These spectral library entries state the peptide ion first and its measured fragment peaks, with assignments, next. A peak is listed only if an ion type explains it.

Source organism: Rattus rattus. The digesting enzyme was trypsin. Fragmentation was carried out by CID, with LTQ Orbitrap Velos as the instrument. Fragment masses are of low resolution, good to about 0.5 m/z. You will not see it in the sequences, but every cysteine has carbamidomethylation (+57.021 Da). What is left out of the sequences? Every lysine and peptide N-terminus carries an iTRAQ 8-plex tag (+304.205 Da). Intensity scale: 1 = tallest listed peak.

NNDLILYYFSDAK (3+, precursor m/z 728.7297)
* (419.35,0.027) b1
* (451.40,0.980) y1
* (452.39,0.204) y1 isotope
* (494.49,0.176) b6++
* (522.38,1.000) y2
* (523.37,0.227) y2 isotope
* (533.42,0.027) b2
* (576.04,0.263) b7++
* (599.54,0.028) y7++
* (637.47,0.733) y3
* (638.46,0.215) y3 isotope
* (648.43,0.106) b3
* (649.45,0.037) b3 isotope
* (657.63,0.196) b8++
* (730.86,0.224) b9++
* (761.53,0.206) b4
* (762.49,0.071) b4 isotope
* (853.62,0.071) y5-H2O
* (871.61,0.411) y5
* (872.61,0.161) y5 isotope
* (874.62,0.486) b5
* (875.61,0.235) b5 isotope
* (987.70,0.568) b6
* (988.66,0.270) b6 isotope
* (1034.66,0.068) y6
* (1035.63,0.045) y6 isotope
* (1150.73,0.317) b7
* (1151.71,0.208) b7 isotope
* (1313.74,0.054) b8
* (1314.80,0.050) b8 isotope
Reliability: almost certain, 99%

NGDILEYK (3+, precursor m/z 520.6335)
* (307.88,0.234) y2++
* (352.86,0.080) b4++
* (372.41,0.048) y3++
* (409.41,0.400) b5++
* (419.41,0.058) b1
* (420.34,0.015) b1 isotope
* (428.96,0.155) y4++
* (451.39,0.765) y1
* (452.38,0.084) y1 isotope
* (473.88,0.497) b6++
* (476.32,0.039) b2
* (485.40,0.024) y5++
* (555.17,0.123) b7++
* (591.26,0.141) b3
* (592.42,0.024) b3 isotope
* (614.42,1.000) y2
* (615.42,0.208) y2 isotope
* (704.46,0.681) b4
* (705.44,0.145) b4 isotope
* (725.55,0.028) y3-H2O
* (726.48,0.013) y3-H2O isotope
* (743.50,0.302) y3
* (744.48,0.091) y3 isotope
* (817.55,0.266) b5
* (818.51,0.072) b5 isotope
* (856.65,0.039) y4
* (857.67,0.012) y4 isotope
* (946.62,0.367) b6
* (947.60,0.150) b6 isotope
Reliability: almost certain, 99%

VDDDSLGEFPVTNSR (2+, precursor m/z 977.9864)
* (359.28,0.067) y3-NH3
* (376.32,0.186) a1 or y3
* (404.30,0.424) b1
* (405.37,0.039) b1 isotope
* (477.29,0.148) y4
* (478.36,0.036) y4 isotope
* (519.26,0.732) b2
* (520.22,0.129) b2 isotope
* (634.37,0.549) b3
* (635.39,0.090) b3 isotope
* (673.42,0.646) y6
* (674.49,0.170) y6 isotope
* (731.53,0.056) b4-H2O
* (749.44,0.855) b4
* (750.38,0.229) b4 isotope
* (802.59,0.065) y7-H2O
* (803.55,0.099) y7-NH3
* (804.61,0.056) y7-NH3 isotope
* (808.52,0.034) a5
* (818.57,0.135) b5-H2O
* (820.51,0.807) y7
* (821.50,0.291) y7 isotope
* (836.46,0.141) b5
* (837.48,0.038) b5 isotope
* (921.63,0.115) a6
* (931.56,0.209) b6-H2O or y8-H2O
* (949.61,0.325) y8 or b6
* (1006.61,0.739) y9
* (1007.57,0.293) y9 isotope
* (1117.61,0.069) b8-H2O
* (1119.72,0.157) y10
* (1120.74,0.084) y10 isotope
* (1135.54,0.662) b8
* (1136.69,0.257) b8 isotope
* (1188.78,0.033) y11-H2O
* (1206.65,1.000) y11
* (1207.60,0.687) y11 isotope
* (1282.64,0.616) b9
* (1283.62,0.286) b9 isotope
* (1303.77,0.056) y12-H2O
* (1304.69,0.075) y12-NH3
* (1305.71,0.041) y12-NH3 isotope
* (1321.65,0.658) y12
* (1322.68,0.471) y12 isotope
* (1419.75,0.102) y13-NH3
* (1436.75,0.726) y13
* (1437.76,0.430) y13 isotope
* (1478.75,0.038) b11
* (1479.76,0.037) b11 isotope
* (1551.72,0.430) y14
Reliability: almost certain, 99%

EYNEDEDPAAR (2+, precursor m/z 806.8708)
* (397.27,0.048) y4-NH3
* (414.31,1.000) y4
* (415.29,0.230) y4 isotope
* (434.31,0.114) b1
* (597.42,0.101) b2
* (658.40,0.093) y6
* (659.35,0.043) y6 isotope
* (711.45,0.037) b3
* (955.48,0.214) b5
* (956.55,0.045) b5 isotope
* (1016.56,0.043) y9
* (1017.60,0.034) y9 isotope
* (1179.43,0.150) y10
* (1180.48,0.033) y10 isotope
* (1181.59,0.036) b7-H2O
* (1199.55,0.579) b7
* (1200.59,0.254) b7 isotope
Reliability: almost certain, 99%